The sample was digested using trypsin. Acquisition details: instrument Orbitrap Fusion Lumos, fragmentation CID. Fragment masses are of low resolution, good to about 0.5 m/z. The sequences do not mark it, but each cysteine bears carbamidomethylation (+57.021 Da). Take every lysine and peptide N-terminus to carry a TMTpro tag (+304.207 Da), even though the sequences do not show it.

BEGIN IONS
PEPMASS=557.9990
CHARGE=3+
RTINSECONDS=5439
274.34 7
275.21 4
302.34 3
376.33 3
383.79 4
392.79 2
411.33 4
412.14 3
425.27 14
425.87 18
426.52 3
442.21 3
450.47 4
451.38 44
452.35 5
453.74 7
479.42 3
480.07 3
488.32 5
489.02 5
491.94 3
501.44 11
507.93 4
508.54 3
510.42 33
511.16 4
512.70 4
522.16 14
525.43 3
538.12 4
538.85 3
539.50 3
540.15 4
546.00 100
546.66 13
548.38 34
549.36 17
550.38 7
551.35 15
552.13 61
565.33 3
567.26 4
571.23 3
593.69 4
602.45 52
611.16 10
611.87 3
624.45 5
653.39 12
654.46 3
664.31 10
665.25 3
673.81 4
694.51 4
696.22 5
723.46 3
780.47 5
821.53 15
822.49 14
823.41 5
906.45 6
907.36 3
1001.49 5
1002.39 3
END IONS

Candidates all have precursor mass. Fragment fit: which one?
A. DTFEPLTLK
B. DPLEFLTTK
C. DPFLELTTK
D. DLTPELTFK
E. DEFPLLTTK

Chosen: E (DEFPLLTTK). Matched ions (b and y): 2 for A, 6 for B, 6 for C, 1 for D and 8 for E.

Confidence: 0.99
Explained peaks:
383.79: y4++
451.38: y1
452.35: y1 M+1
489.02: y6++
501.44: b6-H2O++
510.42: b6++
602.45: b8-H2O++
611.16: b8++
653.39: y3
654.46: y3 M+1
696.22: b3
906.45: b5
907.36: b5 M+1